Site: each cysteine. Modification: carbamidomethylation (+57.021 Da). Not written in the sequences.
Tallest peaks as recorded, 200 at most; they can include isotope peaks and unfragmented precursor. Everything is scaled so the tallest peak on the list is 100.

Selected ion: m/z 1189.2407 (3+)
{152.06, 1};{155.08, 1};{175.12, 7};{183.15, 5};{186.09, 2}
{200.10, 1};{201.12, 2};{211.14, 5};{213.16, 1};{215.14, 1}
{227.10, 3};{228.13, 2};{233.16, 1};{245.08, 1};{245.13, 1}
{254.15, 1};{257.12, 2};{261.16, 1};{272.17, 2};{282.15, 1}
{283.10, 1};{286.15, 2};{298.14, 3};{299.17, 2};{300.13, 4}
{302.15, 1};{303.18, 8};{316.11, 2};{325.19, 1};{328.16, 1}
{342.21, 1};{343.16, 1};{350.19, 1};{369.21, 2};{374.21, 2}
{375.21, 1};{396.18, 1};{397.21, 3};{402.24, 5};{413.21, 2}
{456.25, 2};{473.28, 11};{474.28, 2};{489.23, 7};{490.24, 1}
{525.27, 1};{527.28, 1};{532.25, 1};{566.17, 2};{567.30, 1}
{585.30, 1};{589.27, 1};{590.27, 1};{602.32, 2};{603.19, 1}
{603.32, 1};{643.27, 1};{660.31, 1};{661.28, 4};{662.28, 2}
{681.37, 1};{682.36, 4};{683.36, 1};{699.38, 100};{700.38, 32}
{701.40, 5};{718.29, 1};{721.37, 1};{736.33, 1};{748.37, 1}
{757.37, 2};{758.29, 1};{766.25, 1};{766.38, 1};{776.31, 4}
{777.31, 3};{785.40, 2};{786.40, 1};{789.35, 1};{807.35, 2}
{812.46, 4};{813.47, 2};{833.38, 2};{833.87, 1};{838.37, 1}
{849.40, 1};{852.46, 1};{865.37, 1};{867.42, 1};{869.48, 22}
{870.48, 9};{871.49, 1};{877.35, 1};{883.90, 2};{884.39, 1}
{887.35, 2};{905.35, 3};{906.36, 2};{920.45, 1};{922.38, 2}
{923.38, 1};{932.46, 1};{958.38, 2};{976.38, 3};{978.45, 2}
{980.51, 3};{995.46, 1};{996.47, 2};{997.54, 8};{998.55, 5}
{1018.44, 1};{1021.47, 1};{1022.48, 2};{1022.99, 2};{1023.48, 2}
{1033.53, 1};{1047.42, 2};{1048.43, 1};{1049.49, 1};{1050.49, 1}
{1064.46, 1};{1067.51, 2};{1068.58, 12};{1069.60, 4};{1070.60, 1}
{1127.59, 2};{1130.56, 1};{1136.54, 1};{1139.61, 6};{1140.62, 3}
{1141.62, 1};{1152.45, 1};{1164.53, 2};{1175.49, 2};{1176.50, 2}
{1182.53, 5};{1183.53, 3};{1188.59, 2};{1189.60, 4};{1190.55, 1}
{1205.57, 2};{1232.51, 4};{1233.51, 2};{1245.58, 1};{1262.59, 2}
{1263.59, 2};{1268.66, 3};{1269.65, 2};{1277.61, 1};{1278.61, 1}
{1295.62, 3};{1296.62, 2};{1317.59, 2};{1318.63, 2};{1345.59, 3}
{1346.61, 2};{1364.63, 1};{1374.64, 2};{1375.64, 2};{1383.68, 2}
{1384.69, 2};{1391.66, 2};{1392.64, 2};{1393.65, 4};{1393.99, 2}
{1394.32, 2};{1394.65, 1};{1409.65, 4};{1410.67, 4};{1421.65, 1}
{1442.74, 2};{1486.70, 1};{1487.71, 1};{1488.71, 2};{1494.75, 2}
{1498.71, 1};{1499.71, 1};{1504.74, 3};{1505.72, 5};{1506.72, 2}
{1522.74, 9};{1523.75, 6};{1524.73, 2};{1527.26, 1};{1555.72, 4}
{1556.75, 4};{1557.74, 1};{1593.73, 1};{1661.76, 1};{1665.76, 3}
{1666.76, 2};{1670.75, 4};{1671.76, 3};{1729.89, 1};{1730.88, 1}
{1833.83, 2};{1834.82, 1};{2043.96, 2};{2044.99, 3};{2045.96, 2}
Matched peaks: internal GP (155.08), y1 (175.12), internal LP-CO (183.15), internal QG (186.09), internal AQ (200.10), internal LP (211.14), internal PE (227.10), internal LN (228.13), a2 (233.16), internal DE (245.08), internal AQG (257.12), b2 (261.16), y2-NH3 (286.15), internal PEA (298.14), internal QGI (299.17), internal FGP (302.15), y2 (303.18), internal EAD (316.11), internal NLP (325.19), internal AAQG (328.16), internal DLN (343.16), y6^2 (350.19), internal PLY (374.21), internal GIPE (397.21), y3 (402.24), y4-NH3 (456.25), y4 (473.28), y4 M+1 (474.28), internal PLYD (489.23), internal PLYD M+1 (490.24), internal PEAVQ (525.27), b6-H2O (585.30), y5 (602.32), b6 (603.32), internal PLYDGD (661.28), internal PLYDGD M+1 (662.28), y6-H2O (681.37), y6-NH3 (682.36), y6-NH3 M+1 (683.36), y6 (699.38), y6 M+1 (700.38), b7-H2O (748.37), b7 (766.38), y7 (812.46), y7 M+1 (813.47), b8-H2O (849.40), y8-NH3 (852.46), b8 (867.42), y8 (869.48), y8 M+1 (870.48), y8 M+2 (871.49), b9-H2O (978.45), y9-NH3 (980.51), b9 (996.47), y9 (997.54), y9 M+1 (998.55), y19^2 (1022.48), b10-H2O (1049.49), b10-H2O M+1 (1050.49), b10 (1067.51), y10 (1068.58), y11 (1139.61), y11 M+1 (1140.62), y11 M+2 (1141.62), b11-H2O (1164.53), b11 (1182.53), b11 M+1 (1183.53), y12 (1268.66), b12-H2O (1277.61), b12-H2O M+1 (1278.61), b12 (1295.62), b12 M+1 (1296.62), y13 (1383.68), y13 M+1 (1384.69), b13-H2O (1391.66), b13-NH3 (1392.64), b13 (1409.65), b13 M+1 (1410.67), a14 (1494.75), y14 (1498.71), y14 M+1 (1499.71), b14-H2O (1504.74), b14-NH3 (1505.72), b14-NH3 M+1 (1506.72), b14 (1522.74), b14 M+1 (1523.75), y15 (1555.72), y16 (1670.75), y16 M+1 (1671.76), y17 (1833.83), y17 M+1 (1834.82), y19 (2043.96)
Interpretation: LFGPSTYTEADLNLPLYDGDDEAAQGIPEAVQR (secure)
Elemental formula: C157H237N39O56 | Precursor mass error: +3.0 ppm | Matched intensity: 70% | Cleavages seen: 27 of 32 | Protein's organism: Ruegeria pomeroyi | Precursor neutral mass: 3564.700 Da

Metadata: The study's record names Alteromonas macleodii and Ruegeria pomeroyi DSS-3. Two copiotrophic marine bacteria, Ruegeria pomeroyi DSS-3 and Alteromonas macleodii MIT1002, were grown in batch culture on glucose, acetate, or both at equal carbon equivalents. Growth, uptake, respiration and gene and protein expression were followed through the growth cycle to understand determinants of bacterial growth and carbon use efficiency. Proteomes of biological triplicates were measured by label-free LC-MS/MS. Recorded for this sample: strain: DSS-3; material: cells; medium: glucose + acetate. Proteins were subjected to digestion with trypsin. The instrument used was Orbitrap Fusion.